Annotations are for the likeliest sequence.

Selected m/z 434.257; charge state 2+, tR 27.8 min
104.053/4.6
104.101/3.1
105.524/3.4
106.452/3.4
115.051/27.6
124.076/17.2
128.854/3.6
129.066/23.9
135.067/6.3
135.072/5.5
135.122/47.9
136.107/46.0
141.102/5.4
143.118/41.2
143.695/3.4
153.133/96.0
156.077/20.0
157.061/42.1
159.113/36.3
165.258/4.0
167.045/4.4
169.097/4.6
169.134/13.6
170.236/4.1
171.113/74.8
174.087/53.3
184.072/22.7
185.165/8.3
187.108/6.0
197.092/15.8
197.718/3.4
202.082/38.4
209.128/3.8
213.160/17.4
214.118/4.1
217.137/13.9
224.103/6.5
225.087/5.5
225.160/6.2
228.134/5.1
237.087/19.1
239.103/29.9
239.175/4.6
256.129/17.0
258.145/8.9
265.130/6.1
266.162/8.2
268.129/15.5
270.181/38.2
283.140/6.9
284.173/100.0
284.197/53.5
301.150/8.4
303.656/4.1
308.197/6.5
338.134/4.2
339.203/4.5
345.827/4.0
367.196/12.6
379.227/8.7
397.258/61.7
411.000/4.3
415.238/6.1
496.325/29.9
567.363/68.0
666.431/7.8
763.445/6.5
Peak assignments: y(1) = 153.133; y(2) = 284.173; y(3) = 397.258; y(4) = 496.325; y(5) = 567.363; y(6) = 666.431; b(2) = 202.082; b(3) = 301.150; y(1)-H2O = 135.122; y(1)-NH3 = 136.107; y(2)-H2O = 266.162; b(2)-H2O = 184.072; b(3)-H2O = 283.140; a(2) = 174.087; internal VA-CO = 143.118; internal SV-CO = 159.113; internal SV-H2O = 169.097; internal VA = 171.113; internal VL-CO = 185.165; internal SV = 187.108; internal VL = 213.160; internal SVA = 258.145; internal VAV = 270.181; internal AVL = 284.197; internal AVLM = 415.238; immonium M = 104.053
Best match: NSVAVLMK(+6.02)
ID confidence: confident
Alternative assignments: none
Elemental formula: C31[13C]6H68N10O11S; Monoisotopic mass: 866.4991 Da; Intensity explained: 69%; Protein match: Unconventional myosin-Ia (Myo1a, O88329); Order taken from the database: N1-S2

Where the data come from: This one is from Mus musculus. Recorded for this sample: treatment: germ-free. Proteins were cut into peptides with trypsin. Ions fragmented via HCD.